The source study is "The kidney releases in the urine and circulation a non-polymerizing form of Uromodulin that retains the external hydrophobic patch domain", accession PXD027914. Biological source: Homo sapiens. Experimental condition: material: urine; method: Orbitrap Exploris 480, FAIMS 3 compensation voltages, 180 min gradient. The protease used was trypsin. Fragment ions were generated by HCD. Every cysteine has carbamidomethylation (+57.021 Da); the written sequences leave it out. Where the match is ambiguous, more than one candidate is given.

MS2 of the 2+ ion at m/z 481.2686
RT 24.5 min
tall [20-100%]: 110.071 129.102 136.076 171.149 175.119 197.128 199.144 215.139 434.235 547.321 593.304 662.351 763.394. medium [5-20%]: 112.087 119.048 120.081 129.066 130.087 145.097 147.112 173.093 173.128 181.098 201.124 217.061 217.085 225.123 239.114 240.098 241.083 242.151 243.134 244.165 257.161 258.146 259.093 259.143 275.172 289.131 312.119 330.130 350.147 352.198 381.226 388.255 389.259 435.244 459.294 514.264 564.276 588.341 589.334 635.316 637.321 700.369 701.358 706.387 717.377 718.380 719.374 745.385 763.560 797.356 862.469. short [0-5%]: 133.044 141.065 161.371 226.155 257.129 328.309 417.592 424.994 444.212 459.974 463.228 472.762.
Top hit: VVTDLSATR (confidence 99%)
Formula: C40H72N12O15
Intensity explained: 33%
Backbone bonds with an ion: 6 of 8
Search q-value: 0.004
Peak assignments: 763.394 -> y7 | 171.149 -> a2 | 547.321 -> y5 | 199.144 -> b2 | 662.351 -> y6 | 175.119 -> y1 | 434.235 -> y4 | 862.469 -> y8 | 259.143 -> y2-NH3 | 112.087 -> immonium R-NH3 | 745.385 -> y7-H2O